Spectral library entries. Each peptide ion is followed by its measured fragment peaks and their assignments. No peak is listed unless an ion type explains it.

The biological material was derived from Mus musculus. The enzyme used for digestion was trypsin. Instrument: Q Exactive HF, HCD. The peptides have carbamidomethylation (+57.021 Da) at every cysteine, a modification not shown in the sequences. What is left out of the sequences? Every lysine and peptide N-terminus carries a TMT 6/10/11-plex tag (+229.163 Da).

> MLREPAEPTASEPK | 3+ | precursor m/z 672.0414
```text
102.055,98 (E immonium)
230.170,999 (tag ion)
315.701,75 (b3^2+)
376.276,434 (y1)
473.328,782 (y2)
528.789,185 (b7^2+)
689.403,154 (y4)
742.412,204 (b4-NH3)
760.441,118 (y5)
958.541,114 (y7)
1028.575,95 (a7)
1039.545,96 (b7-NH3)
1056.570,129 (b7)
```
Match confidence: 0.99